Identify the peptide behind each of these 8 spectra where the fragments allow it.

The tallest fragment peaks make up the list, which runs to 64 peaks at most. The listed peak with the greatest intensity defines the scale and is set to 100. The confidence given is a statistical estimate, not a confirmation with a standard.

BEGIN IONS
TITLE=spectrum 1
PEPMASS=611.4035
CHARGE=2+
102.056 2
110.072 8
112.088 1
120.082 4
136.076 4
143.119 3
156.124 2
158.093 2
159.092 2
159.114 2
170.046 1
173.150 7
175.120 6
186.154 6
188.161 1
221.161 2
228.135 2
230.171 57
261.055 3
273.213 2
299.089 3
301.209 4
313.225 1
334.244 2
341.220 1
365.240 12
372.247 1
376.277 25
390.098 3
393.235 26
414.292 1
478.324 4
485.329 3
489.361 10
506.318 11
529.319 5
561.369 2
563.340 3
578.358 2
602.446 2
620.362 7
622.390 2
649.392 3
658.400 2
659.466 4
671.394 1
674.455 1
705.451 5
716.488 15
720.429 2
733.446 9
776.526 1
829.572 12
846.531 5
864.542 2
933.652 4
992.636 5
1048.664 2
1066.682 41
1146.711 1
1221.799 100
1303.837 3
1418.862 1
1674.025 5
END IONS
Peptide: [+229.1629]-YIGGIIK[+229.1629] 99%
Bonds covered: 6 of 6 | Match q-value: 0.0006 | Organism: Cupriavidus necator | Precursor neutral mass: 1220.792 Da | Specificity: one end was not made by the enzyme
Explained peaks:
- imm(Y), 136.076
- internal IGG, 228.135
- whole tag, 230.171
- internal IGGI, 341.220
- a1, 365.240
- y1, 376.277
- b1, 393.235
- a2, 478.324
- y2, 489.361
- b2, 506.318
- b3, 563.340
- y3, 602.446
- b4, 620.362
- y4, 659.466
- a5, 705.451
- y5, 716.488
- b5, 733.446
- y6, 829.572
- b6, 846.531
- p, 1221.799

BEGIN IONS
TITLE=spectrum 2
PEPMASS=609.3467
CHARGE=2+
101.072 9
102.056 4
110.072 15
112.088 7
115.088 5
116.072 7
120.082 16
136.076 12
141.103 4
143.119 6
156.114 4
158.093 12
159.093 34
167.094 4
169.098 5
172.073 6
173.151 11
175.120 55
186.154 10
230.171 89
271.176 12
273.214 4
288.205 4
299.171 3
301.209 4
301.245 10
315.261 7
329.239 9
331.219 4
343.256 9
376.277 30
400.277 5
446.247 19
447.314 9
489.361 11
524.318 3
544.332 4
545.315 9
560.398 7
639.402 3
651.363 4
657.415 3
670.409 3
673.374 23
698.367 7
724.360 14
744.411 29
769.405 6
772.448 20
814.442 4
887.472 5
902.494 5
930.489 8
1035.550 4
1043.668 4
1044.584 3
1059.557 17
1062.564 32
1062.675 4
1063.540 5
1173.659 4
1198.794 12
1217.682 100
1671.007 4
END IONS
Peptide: [+229.1629]-TDVQAWIR 99%
Bonds covered: 7 of 7 | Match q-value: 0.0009 | Organism: Gallus gallus | Precursor neutral mass: 1216.679 Da | Specificity: one end was not made by the enzyme
Explained peaks:
- imm(Q), 101.072
- imm(R-NH3), 112.088
- y1-NH3, 158.093
- imm(W), 159.093
- y1, 175.120
- whole tag, 230.171
- y2-NH3, 271.176
- y2, 288.205
- internal VQA, 299.171
- b1, 331.219
- b2, 446.247
- b3, 545.315
- b4, 673.374
- b5, 744.411
- y6, 772.448
- y7, 887.472
- a6, 902.494
- b6, 930.489
- p, 1217.682

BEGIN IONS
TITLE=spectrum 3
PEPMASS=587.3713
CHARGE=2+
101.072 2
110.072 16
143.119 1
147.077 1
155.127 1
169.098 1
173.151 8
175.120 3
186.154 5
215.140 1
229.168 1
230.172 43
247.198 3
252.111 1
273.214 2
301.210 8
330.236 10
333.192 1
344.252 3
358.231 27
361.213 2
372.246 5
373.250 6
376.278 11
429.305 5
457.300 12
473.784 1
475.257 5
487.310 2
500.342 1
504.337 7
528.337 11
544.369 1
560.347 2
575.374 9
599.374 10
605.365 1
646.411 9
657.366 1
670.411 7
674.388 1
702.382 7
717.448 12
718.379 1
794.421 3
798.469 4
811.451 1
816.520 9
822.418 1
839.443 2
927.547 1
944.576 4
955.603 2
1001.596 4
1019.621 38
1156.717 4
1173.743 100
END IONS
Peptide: [+229.1629]-QVAAAQK[+229.1629] 99%
Bonds covered: 6 of 6 | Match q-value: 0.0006 | Precursor neutral mass: 1172.728 Da | Specificity: one end was not made by the enzyme
Explained peaks:
- imm(Q), 101.072
- whole tag, 230.172
- a1, 330.236
- b1, 358.231
- y1, 376.278
- a2, 429.305
- b2, 457.300
- y2-NH3, 487.310
- a3, 500.342
- y2, 504.337
- b3, 528.337
- y3, 575.374
- b4, 599.374
- y4, 646.411
- b5, 670.411
- y5, 717.448
- b6, 798.469
- y6, 816.520
- p, 1173.743

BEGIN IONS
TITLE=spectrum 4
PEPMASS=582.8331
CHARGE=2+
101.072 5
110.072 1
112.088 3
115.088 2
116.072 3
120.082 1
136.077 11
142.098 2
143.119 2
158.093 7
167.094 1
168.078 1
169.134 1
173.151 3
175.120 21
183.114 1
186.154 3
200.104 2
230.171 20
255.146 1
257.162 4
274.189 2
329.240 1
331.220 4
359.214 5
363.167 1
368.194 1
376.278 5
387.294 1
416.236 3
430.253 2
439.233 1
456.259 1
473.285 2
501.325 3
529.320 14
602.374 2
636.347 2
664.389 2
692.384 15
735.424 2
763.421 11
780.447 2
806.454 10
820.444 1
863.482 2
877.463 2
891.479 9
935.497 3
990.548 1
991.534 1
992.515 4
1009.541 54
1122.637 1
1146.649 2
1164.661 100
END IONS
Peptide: [+229.1629]-EGLYAQVR 90%; alternatively [+229.1629]-EAVYQGLR 10%
Bonds covered: 7 of 7 | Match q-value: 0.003 | Organism: Cupriavidus necator | Precursor neutral mass: 1163.652 Da
Explained peaks under the best match:
- imm(Q), 101.072
- imm(R-NH3), 112.088
- imm(Y), 136.077
- y1-NH3, 158.093
- y1, 175.120
- whole tag, 230.171
- y2-NH3, 257.162
- y2, 274.189
- a1, 331.220
- b1, 359.214
- internal YAQ, 363.167
- b2, 416.236
- y4-NH3, 456.259
- y4, 473.285
- a3, 501.325
- b3, 529.320
- y5, 636.347
- a4, 664.389
- b4, 692.384
- a5, 735.424
- b5, 763.421
- y7, 806.454
- a6, 863.482
- b6, 891.479
- b7, 990.548
- p, 1164.661

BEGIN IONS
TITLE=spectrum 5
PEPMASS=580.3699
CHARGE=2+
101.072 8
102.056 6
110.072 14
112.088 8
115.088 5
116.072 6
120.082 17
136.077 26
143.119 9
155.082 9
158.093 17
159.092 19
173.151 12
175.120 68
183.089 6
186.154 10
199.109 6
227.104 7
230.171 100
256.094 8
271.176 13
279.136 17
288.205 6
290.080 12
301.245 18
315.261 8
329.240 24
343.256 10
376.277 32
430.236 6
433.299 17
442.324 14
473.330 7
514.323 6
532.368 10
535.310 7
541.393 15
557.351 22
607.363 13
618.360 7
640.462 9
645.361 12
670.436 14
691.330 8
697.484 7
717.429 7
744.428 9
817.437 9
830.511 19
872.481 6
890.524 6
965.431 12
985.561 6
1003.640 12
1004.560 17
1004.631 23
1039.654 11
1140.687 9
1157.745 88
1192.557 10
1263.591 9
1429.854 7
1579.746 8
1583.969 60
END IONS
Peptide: [+229.1629]-VLVVGSSLR selected as M+1 90%
Bonds covered: 7 of 8 | Organism: Cupriavidus necator | Precursor neutral mass: 1158.725 Da (M+1 peak)
Explained peaks:
- imm(R-NH3), 112.088
- y1-NH3, 158.093
- y1, 175.120
- whole tag, 230.171
- y2-NH3, 271.176
- y2, 288.205
- a1, 301.245
- b1, 329.240
- b2, 442.324
- b3, 541.393
- y6, 618.360
- b4, 640.462
- b5, 697.484
- y7, 717.429
- y8, 830.511

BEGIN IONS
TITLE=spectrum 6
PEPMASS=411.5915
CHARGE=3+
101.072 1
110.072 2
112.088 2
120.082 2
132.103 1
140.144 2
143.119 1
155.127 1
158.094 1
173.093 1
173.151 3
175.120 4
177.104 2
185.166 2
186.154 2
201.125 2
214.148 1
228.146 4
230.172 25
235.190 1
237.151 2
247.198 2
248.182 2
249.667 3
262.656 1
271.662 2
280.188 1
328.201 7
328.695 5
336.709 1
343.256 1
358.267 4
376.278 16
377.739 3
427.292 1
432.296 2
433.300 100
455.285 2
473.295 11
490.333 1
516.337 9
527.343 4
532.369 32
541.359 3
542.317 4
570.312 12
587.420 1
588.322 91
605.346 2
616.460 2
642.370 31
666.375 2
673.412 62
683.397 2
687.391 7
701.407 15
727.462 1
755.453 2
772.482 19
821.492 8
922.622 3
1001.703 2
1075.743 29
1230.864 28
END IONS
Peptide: K[+229.1629]DDIVGK[+229.1629] 75%
Precursor neutral mass: 1231.753 Da
Explained peaks:
- b2-H2O++, 228.146
- whole tag, 230.172
- b2++, 237.151
- y1-H2O, 358.267
- y1, 376.278
- y2, 433.300
- b2-H2O, 455.285
- b2, 473.295
- y3, 532.369
- b3-H2O, 570.312
- b3, 588.322
- a4, 673.412
- b4-H2O, 683.397
- b4, 701.407

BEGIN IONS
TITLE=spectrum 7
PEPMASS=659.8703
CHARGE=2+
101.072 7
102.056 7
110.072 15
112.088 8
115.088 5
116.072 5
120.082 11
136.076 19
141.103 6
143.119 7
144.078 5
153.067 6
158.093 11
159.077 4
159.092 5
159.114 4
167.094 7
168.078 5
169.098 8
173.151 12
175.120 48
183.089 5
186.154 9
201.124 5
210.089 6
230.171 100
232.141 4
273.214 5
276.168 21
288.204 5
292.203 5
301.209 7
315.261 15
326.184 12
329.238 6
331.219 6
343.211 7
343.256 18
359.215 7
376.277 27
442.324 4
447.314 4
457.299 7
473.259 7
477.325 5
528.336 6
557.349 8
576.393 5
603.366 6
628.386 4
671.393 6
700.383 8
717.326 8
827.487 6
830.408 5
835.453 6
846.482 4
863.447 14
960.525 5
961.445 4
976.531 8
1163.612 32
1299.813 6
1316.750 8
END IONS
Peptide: [+229.1629]-Q[+0.9840]NLGGYLPAR 99%
Bonds covered: 6 of 9 | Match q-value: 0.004 | Organism: Cupriavidus necator | Precursor neutral mass: 1317.726 Da
Explained peaks:
- imm(R-NH3), 112.088
- imm(Y), 136.076
- y1-NH3, 158.093
- y1, 175.120
- whole tag, 230.171
- y3-NH3, 326.184
- a1, 331.219
- y3, 343.211
- b1, 359.215
- b2, 473.259
- b5, 700.383
- a6, 835.453
- y8, 846.482
- b6, 863.447
- y9, 960.525
- b7, 976.531

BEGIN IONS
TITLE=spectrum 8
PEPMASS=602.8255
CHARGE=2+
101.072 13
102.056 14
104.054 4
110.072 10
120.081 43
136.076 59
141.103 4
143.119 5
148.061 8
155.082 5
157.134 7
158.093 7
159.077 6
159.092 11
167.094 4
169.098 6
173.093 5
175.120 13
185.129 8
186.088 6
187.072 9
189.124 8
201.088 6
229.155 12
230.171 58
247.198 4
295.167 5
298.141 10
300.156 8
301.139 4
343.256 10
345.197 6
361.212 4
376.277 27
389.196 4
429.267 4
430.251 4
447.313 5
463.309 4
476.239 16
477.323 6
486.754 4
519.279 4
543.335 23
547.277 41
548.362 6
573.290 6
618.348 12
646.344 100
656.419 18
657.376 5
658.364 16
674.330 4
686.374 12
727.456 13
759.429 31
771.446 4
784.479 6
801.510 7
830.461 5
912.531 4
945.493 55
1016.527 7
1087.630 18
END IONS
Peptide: [+229.1629]-MGEVIADALG 99%
Bonds covered: 7 of 9 | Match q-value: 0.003 | Organism: Cupriavidus necator | Precursor neutral mass: 1203.636 Da | Specificity: one end was not made by the enzyme
Explained peaks:
- imm(E), 102.056
- imm(M), 104.054
- y2, 189.124
- whole tag, 230.171
- internal IAD, 300.156
- b1, 361.212
- a3, 519.279
- b3, 547.277
- a4, 618.348
- b4, 646.344
- b5, 759.429
- b6, 830.461
- b7, 945.493
- b8, 1016.527

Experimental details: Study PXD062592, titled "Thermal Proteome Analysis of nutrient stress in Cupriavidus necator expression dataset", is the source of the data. Sampled organism(s): Cupriavidus necator H16. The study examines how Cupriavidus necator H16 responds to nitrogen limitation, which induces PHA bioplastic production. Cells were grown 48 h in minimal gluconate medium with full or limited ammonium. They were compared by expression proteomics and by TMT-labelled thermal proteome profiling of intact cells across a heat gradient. Digestion protease: trypsin. Mass spectrometer: Q Exactive. Fragment peaks have been charge-reduced to 1+ wherever their charge could be determined.